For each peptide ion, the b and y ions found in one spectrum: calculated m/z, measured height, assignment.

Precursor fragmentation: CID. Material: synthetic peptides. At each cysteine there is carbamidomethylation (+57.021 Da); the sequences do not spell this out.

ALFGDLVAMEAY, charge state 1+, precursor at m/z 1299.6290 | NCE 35
(504.245 2) b5
(617.329 5) b6
(683.307 3) y6
(716.398 19) b7
(787.435 27) b8
(918.475 28) b9
(968.439 1) y9
(1047.518 62) b10
(1115.508 3) y10
(1118.555 100) b11

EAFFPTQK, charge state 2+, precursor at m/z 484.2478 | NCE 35
(201.087 2) b2
(348.155 2) b3
(376.219 1) y3
(384.208 6) y6 2+
(473.272 100) y4
(620.340 13) y5
(767.409 6) y6

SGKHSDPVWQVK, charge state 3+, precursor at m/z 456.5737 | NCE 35
(249.127 1) b5 2+
(280.663 1) y4 2+
(306.640 100) b6 2+
(355.167 3) b7 2+
(378.724 74) y6 2+
(404.701 25) b8 2+
(410.215 1) b4
(436.237 2) y7 2+
(497.247 2) b5
(548.283 1) y9 2+
(560.319 27) y4
(561.770 9) b10 2+
(611.304 3) b11 2+
(612.274 31) b6
(659.388 2) y5
(756.440 48) y6

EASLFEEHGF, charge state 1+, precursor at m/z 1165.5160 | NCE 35
(360.167 12) y3
(489.209 9) y4
(618.252 11) y5
(677.314 2) b6
(765.320 19) y6
(806.357 6) b7
(878.404 12) y7
(943.416 100) b8
(965.436 29) y8
(1000.437 73) b9
(1036.473 9) y9

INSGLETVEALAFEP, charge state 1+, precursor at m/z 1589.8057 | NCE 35
(814.430 3) b8
(943.473 1) b9
(1014.510 3) b10
(1127.594 14) b11
(1198.631 14) b12
(1345.700 31) b13
(1362.679 3) y13
(1474.742 100) b14
(1476.722 2) y14

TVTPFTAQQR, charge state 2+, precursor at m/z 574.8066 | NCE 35
(201.123 9) b2
(302.171 16) b3
(303.178 3) y2
(375.698 2) y6 2+
(424.225 55) y7 2+
(431.236 3) y3
(474.749 100) y8 2+
(502.273 4) y4
(546.292 2) b5
(603.321 5) y5
(750.389 3) y6
(846.436 2) b8
(847.442 51) y7
(948.490 22) y8

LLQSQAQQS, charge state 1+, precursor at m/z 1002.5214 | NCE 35
(355.234 4) b3
(362.167 2) y3
(433.204 2) y4
(442.266 4) b4
(561.263 5) y5
(570.325 20) b5
(641.362 41) b6
(648.295 16) y6
(769.420 53) b7
(776.353 17) y7
(889.437 1) y8
(897.479 100) b8